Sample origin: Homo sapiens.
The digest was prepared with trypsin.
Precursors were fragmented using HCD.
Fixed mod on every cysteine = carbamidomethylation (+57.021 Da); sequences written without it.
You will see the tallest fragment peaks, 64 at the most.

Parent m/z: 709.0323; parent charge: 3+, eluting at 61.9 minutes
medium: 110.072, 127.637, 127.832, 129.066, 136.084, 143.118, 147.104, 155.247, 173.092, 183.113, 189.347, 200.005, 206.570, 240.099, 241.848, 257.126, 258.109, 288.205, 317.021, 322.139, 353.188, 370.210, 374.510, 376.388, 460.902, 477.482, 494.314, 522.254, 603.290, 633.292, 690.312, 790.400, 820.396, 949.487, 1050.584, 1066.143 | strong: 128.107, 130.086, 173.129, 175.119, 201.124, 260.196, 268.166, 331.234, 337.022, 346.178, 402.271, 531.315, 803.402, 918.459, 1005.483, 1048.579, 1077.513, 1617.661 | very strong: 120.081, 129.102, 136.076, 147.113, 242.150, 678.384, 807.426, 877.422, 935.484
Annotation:
807.43 y7
935.48 y8
678.38 y6
136.08 imm Y
147.11 y1
129.10 y1-H2O
120.08 imm F
242.15 int. LQ
531.32 y5
201.12 b2
1048.58 y9
173.13 a2
402.27 y4
130.09 y1-NH3
331.23 y3
918.46 y8-NH3
346.18 b3-H2O
1077.51 b10
803.40 b8-H2O
260.20 y2
240.10 int. QE-H2O
633.29 b6-H2O
258.11 int. QE
690.31 b7-H2O
522.25 b5
790.40 y7-NH3
322.14 int. TYG
370.21 int. LQQ
257.13 int. QQ
183.11 b2-H2O
Call: VTYGTEGLQQLQEFEAAIK (99%)
Theoretical neutral mass: 2124.0739 Da | Bonds covered: 11 of 18 | Taxon: Homo sapiens | Measured neutral mass: 2124.075 Da | Order not shown by the fragments: V1-T2, Y3-T5, E6-Q10